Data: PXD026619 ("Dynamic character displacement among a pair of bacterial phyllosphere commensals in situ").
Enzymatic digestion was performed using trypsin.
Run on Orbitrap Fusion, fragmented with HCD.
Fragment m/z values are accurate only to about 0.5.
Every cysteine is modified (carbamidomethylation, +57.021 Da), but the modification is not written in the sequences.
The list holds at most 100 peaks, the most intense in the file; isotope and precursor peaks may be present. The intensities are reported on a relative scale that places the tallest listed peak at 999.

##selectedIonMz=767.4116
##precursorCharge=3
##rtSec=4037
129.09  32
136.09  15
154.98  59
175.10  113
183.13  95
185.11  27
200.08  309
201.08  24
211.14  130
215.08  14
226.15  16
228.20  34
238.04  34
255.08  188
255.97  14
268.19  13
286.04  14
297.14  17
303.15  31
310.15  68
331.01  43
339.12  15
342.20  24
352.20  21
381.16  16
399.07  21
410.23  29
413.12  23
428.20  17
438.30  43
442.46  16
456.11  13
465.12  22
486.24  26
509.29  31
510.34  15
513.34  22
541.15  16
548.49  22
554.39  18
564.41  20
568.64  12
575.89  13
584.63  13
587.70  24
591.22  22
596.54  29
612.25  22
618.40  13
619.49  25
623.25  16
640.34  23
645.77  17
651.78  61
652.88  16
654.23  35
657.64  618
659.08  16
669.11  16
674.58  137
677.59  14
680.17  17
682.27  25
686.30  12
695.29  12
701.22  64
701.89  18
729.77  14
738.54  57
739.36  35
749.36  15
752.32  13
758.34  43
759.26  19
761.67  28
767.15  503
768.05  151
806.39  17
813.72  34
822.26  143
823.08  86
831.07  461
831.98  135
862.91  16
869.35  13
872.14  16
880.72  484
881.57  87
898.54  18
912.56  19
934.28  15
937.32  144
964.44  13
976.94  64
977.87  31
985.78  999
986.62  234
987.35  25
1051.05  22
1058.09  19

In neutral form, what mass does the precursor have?
Using (m/z − 1.00728) × 3, the mass is 2299.213 Da.

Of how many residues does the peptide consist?
Length: 22 residues.

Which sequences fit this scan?
AGAMPLVQGQGVYVSTVRPVDR - 0.99

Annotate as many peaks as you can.
  985.78 y18++
  657.64 y18+++
  880.72 y16++
  831.07 y15++
  200.08 b3
  937.32 y17++
  822.26 y15-H2O++ or y15-NH3++
  674.58 y12++
  175.10 y1
  738.54 y13++
  331.01 b4
  129.09 b2
  410.23 b5-H2O
  486.24 y4
  640.34 b7
  1051.05 y19++

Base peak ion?
It is y18++ at m/z 985.78: the last 18 residues (PLVQGQGVYVSTVRPVDR), charge 2+.

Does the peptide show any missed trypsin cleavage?
There are none.

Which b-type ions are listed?
b2, b3, b4 and b7.